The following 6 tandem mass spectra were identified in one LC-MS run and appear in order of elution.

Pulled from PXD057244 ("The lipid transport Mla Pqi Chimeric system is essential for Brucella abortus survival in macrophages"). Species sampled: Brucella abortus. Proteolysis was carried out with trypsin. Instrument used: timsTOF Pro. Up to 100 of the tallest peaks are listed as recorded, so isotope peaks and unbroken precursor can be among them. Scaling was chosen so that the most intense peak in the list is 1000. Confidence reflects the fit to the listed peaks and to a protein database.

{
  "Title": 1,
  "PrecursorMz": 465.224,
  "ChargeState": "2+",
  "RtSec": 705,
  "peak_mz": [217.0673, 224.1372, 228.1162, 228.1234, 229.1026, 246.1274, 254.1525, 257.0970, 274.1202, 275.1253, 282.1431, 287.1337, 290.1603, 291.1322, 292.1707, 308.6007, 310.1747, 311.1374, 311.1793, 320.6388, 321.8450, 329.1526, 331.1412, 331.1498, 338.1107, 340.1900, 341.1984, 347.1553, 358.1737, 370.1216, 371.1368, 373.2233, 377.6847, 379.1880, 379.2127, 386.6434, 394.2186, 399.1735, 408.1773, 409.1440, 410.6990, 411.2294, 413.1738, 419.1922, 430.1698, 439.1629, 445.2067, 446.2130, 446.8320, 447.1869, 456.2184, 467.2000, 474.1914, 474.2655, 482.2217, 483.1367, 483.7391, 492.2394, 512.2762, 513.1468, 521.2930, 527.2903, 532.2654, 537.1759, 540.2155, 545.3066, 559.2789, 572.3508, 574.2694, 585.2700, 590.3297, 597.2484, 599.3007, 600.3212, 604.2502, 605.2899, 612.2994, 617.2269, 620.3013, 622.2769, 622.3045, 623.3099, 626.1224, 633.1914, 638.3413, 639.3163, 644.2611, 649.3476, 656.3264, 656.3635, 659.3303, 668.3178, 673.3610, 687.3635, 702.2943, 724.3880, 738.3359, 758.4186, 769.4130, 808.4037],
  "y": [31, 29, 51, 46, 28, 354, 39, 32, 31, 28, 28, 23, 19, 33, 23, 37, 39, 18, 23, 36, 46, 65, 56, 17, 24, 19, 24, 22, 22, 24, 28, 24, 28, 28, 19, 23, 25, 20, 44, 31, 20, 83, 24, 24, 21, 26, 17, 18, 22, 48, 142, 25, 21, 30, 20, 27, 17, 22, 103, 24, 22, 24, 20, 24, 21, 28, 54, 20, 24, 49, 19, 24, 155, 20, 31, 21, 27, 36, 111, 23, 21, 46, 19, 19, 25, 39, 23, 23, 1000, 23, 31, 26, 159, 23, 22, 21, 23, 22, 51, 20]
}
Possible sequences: {"C(+57.02)IGSTTYK": "99%"}
Modifications: carbamidomethylation on C1
Formula: C39H64N10O14S
Calculated monoisotopic mass: 928.4324 Da
Organism: Brucella abortus
Identified fragments: a2+ = 246.1274, b2+ = 274.1202, y2+ = 310.1747, b3+ = 331.1412, int. GSTT = 347.1553, y3+ = 411.2294, prec-H2O++ = 456.2184, y4+ = 512.2762, y5+ = 599.3007, y6+ = 656.3264, y7+ = 769.4130

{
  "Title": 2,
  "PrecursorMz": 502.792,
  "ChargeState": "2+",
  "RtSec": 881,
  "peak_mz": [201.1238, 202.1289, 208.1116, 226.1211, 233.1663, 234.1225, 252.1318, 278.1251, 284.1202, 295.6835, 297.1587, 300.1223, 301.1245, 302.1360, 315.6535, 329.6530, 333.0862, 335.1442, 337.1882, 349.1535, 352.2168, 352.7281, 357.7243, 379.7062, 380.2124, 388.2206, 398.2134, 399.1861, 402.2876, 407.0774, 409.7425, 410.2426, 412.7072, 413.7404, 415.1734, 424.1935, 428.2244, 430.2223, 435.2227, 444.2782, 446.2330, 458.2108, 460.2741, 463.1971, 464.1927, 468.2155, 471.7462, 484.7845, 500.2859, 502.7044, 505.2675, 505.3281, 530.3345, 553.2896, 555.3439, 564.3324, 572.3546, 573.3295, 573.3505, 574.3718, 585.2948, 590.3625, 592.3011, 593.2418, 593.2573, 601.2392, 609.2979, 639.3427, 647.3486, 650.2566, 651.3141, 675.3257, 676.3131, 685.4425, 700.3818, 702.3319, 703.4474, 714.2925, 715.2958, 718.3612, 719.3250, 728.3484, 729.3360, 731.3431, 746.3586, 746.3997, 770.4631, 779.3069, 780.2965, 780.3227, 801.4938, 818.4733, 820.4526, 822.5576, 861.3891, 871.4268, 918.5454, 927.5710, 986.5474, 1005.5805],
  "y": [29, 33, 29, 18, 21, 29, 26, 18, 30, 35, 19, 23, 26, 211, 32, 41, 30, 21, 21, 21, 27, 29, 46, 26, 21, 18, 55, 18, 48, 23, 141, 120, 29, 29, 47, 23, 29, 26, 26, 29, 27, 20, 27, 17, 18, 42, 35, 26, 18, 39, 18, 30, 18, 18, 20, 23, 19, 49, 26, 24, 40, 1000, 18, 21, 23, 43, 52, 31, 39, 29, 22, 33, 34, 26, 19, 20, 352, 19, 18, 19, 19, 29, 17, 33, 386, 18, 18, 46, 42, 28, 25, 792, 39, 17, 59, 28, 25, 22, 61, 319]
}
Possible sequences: {"SVDISTVKR": "99%"}
Modifications: none
Formula: C42H77N13O15
Calculated monoisotopic mass: 1003.5662 Da
Organism: Brucella abortus
Identified fragments: int. IS = 201.1238, b3-H2O+ = 284.1202, y5++ = 295.6835, b3+ = 302.1360, y3+ = 402.2876, y7++ = 409.7425, y7++ isotope = 410.2426, y5-H2O+ = 572.3546, y5-NH3+ = 573.3295, b6-H2O+ = 585.2948, y5+ = 590.3625, y6-H2O+ = 685.4425, y6+ = 703.4474, y7+ = 818.4733
Probably mixed in: FLHYNANK, 2+, precursor 503.76. Ions: y4+ = 446.2330, y5+ = 609.2979, b5+ = 675.3257, b6+ = 746.3586

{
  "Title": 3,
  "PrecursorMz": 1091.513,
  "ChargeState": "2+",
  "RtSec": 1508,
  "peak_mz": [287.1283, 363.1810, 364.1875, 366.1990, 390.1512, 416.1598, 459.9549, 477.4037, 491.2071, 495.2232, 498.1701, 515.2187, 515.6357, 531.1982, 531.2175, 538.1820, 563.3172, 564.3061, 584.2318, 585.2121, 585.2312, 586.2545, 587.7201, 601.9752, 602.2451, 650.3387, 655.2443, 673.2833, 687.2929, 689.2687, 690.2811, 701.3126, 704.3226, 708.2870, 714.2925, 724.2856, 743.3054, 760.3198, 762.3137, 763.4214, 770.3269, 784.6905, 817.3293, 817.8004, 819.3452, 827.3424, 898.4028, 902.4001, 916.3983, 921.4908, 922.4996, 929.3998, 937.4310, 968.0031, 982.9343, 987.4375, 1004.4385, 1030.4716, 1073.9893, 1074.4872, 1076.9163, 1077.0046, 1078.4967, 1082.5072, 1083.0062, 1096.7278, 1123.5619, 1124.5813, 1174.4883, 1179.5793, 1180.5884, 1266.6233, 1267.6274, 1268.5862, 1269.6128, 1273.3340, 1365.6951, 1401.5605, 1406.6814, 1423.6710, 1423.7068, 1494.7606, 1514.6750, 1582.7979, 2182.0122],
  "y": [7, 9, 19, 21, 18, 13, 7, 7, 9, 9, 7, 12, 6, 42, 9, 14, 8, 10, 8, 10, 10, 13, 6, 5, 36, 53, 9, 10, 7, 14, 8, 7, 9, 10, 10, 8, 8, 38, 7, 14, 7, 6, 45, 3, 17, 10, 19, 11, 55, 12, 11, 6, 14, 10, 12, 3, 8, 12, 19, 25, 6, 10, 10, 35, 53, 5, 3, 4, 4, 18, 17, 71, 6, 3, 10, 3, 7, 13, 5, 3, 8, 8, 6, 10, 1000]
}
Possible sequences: {"SQADEASAGVSGNSGTISSLESK": "90%"}
Modifications: none
Formula: C86H144N26O40
Calculated monoisotopic mass: 2181.0033 Da
Organism: Brucella abortus
Identified fragments: y3+ = 363.1810, b5+ = 531.1982, b6-H2O+ = 584.2318, b6-NH3+ = 585.2121, b6+ = 602.2451, y6+ = 650.3387, b7+ = 689.2687, b8+ = 760.3198, y7+ = 763.4214, b9+ = 817.3293, b10-H2O+ = 898.4028, b10+ = 916.3983, y9+ = 921.4908, y9+ isotope = 922.4996, prec-H2O++ = 1082.5072, prec-NH3++ = 1083.0062, b13+ = 1174.4883, y12+ = 1179.5793, y12+ isotope = 1180.5884, y13+ = 1266.6233, y13+ isotope = 1267.6274, y14+ = 1365.6951, b16-H2O+ = 1401.5605, b17-H2O+ = 1514.6750, prec+ = 2182.0122

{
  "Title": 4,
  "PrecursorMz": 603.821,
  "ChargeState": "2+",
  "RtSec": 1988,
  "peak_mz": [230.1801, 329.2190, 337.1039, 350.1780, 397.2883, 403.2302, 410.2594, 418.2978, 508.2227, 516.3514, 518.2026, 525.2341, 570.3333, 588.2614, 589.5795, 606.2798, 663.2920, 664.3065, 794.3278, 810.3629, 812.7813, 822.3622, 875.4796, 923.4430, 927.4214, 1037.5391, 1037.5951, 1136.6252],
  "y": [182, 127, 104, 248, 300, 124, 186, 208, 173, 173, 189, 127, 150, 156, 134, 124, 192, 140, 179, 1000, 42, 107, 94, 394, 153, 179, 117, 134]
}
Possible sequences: {"AVILFGQESDK": "90%"}
Modifications: none
Formula: C54H87N13O18
Calculated monoisotopic mass: 1205.6292 Da
Organism: Brucella abortus
Identified fragments: b4+ = 397.2883, y5-H2O+ = 588.2614, y5+ = 606.2798, y6+ = 663.2920, y7+ = 810.3629, y8+ = 923.4430

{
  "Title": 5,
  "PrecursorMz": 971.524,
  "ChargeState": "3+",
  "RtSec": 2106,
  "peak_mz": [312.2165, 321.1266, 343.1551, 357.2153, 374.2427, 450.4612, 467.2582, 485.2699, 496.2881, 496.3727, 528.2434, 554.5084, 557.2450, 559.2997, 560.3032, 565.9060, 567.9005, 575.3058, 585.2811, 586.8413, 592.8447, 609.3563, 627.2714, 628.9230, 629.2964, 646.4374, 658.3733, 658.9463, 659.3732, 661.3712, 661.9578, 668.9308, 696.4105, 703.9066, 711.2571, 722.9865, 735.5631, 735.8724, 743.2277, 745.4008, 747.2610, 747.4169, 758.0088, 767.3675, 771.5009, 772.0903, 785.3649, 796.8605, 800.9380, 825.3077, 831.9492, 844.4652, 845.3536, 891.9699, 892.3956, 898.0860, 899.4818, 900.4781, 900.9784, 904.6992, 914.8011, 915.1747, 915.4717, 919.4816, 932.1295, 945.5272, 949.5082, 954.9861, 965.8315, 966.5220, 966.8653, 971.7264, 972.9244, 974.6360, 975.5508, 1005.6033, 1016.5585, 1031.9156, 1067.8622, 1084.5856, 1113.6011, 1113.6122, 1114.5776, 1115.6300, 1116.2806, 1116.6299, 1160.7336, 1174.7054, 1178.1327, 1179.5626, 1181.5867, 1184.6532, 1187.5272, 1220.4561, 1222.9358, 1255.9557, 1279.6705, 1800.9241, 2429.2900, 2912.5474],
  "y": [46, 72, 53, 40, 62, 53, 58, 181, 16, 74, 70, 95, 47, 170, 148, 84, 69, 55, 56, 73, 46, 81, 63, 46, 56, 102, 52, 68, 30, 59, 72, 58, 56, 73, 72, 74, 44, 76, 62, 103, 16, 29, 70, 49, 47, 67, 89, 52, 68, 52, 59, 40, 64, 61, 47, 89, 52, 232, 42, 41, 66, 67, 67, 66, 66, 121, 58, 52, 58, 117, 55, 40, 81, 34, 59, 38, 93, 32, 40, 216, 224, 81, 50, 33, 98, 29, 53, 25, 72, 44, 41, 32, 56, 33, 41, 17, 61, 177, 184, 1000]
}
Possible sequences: {"VASVQPVRPAPAPQNSEAPATVSVPVMGR": "90%"}
Modifications: none
Formula: C126H210N38O39S
Calculated monoisotopic mass: 2911.5338 Da
Organism: Brucella abortus
Identified fragments: b4+ = 357.2153, b5-H2O+ = 467.2582, b5+ = 485.2699, y5+ = 559.2997, int. PQNSEA = 627.2714, y6+ = 658.3733, y6+ isotope = 659.3732, y7+ = 745.4008, y8+ = 844.4652, b18-NH3++ = 891.9699, b18++ = 900.4781, b18++ isotope = 900.9784, y9+ = 945.5272, prec-NH3+++ = 965.8315, b10+ = 1005.6033, y10+ = 1016.5585, b22++ = 1084.5856, y11+ = 1113.6122, y12+ = 1184.6532, prec+ = 2912.5474

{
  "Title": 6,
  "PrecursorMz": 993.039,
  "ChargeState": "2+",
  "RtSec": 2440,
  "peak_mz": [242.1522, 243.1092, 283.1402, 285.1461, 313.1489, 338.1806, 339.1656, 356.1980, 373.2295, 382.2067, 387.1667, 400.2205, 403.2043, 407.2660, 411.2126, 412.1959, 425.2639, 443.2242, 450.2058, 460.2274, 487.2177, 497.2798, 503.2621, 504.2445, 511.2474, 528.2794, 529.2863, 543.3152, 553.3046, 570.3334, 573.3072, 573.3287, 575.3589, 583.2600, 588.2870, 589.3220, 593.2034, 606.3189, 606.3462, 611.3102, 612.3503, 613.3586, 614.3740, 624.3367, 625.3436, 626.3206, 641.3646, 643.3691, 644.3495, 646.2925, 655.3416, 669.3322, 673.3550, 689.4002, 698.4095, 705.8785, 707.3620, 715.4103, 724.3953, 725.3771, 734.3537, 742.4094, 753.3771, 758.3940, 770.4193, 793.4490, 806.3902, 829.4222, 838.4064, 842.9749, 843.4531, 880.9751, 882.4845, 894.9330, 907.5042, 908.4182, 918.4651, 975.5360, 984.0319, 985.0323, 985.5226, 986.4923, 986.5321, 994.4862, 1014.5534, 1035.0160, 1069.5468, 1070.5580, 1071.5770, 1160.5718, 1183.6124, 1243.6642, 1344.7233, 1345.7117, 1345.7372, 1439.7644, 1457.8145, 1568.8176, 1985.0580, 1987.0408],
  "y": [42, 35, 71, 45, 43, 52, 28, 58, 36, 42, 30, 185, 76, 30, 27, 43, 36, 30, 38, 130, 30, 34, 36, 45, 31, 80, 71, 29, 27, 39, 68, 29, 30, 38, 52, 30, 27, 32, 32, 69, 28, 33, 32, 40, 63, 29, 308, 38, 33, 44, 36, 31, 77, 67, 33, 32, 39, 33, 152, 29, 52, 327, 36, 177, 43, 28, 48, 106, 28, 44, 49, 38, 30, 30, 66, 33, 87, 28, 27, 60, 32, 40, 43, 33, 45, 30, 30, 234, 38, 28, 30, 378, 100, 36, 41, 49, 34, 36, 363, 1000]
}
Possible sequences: {"ATQVQITPETLNNPALFK": "99%"}
Modifications: none
Formula: C89H145N23O28
Calculated monoisotopic mass: 1984.0629 Da
Organism: Brucella abortus
Identified fragments: b3-H2O+ = 283.1402, b4-H2O+ = 382.2067, b4+ = 400.2205, y3+ = 407.2660, int. TLNN = 443.2242, b5-NH3+ = 511.2474, b5+ = 528.2794, y5+ = 575.3589, b6-NH3+ = 624.3367, b6+ = 641.3646, y6+ = 689.4002, b7-H2O+ = 724.3953, b7-NH3+ = 725.3771, b7+ = 742.4094, y14++ = 793.4490, y15++ = 842.9749, prec-H2O++ = 984.0319, b10+ = 1069.5468, y11+ = 1243.6642, y12+ = 1344.7233, y12+ isotope = 1345.7372, y13+ = 1457.8145, y14-NH3+ = 1568.8176